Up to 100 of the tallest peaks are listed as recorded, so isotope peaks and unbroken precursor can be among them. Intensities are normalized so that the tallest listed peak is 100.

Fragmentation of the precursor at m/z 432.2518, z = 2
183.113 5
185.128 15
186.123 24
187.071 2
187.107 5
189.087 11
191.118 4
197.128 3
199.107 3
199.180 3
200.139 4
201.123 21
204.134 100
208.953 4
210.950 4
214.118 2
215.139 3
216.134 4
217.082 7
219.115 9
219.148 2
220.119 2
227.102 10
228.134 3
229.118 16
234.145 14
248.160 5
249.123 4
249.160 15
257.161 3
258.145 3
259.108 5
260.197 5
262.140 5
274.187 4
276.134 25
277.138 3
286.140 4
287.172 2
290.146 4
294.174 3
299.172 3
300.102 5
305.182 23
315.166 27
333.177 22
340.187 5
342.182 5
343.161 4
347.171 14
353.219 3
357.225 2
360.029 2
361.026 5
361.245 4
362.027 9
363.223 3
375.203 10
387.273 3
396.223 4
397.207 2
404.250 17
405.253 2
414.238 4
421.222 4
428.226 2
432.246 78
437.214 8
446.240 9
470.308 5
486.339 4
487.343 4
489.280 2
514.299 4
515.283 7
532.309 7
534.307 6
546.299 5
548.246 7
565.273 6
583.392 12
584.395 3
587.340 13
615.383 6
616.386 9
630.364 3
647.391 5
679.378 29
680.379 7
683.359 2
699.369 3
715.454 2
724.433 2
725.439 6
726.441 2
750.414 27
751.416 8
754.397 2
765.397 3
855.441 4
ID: IAFQVASK
Confidence: 99%
Other contenders: none close
Elemental formula: C40H66N10O11; Calculated mass: 862.4913 Da; Precursor error: -2.6 ppm; Share of listed intensity explained: 24%; Source protein: DNA translocase FtsK (ftsK, Q8KBK0); Residues: 639-646; Species: Chlorobaculum tepidum; Residues whose order the peaks leave open: S7-K8
Annotated peaks:
m/z 679.378: y6+
m/z 750.414: y7+
m/z 305.182: y3+
m/z 404.250: y4+
m/z 185.128: b2+
m/z 234.145: y2+
m/z 347.171: int AFQ
m/z 375.203: int FQV
m/z 446.240: int AFQV
m/z 751.416: y7+ isotope
m/z 515.283: y5-NH3+
m/z 532.309: y5+
m/z 680.379: y6+ isotope
m/z 216.134: y2-H2O+
m/z 514.299: y5-H2O+
m/z 299.172: int QVA
m/z 630.364: b6+
m/z 258.145: y5-NH3++
m/z 405.253: y4+ isotope
m/z 287.172: y3-H2O+

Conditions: The sample was obtained from Chlorobaculum tepidum TLS. Experimental condition: material: whole cell lysate; time: 40 hours post incubation. Protease: trypsin. Which fragmentation method? HCD.